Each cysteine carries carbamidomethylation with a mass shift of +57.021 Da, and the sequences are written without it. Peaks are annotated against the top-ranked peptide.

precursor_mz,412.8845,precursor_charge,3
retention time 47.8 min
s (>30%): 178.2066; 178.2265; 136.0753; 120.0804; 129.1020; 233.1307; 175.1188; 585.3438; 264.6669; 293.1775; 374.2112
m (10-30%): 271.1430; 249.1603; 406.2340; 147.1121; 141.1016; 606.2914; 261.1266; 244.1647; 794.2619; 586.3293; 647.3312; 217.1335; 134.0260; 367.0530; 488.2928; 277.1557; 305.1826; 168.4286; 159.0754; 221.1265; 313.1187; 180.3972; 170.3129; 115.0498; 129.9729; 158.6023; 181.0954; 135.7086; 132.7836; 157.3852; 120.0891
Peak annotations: {"y1 +R": 175.1188, "y3 +AK[GG]": 488.2928, "y4 +P": 585.3438, "y4²⁺": 293.1775, "b2 +M[Oxidation]L": 261.1266, "b3 +I": 374.2112, "a2": 233.1307, "immonium Y": 136.0753}
Best candidate: M[Oxidation]LIYDPAK[GG]R
Confidence in the match: highly likely
Also possible: n/a
Formula: C54H89N15O16S; Backbone bonds with an ion: 5 of 8; From protein: Cyclin-dependent kinase 1 (CDK1, P06493); Protein positions: 267-275; Protein's organism: Homo sapiens; Residues whose order the peaks leave open: M1-L2, Y4-D5, A7-K8

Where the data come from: The sample was obtained from Homo sapiens. Recorded for this sample: strain: HEK293T; material: cells; genotype: mysterin wild type overexpression; extract: K-ε-GG ubiquitin remnant peptide enrichment. The peptides result from digestion with trypsin. Which instrument and fragmentation? Orbitrap Fusion Lumos and HCD.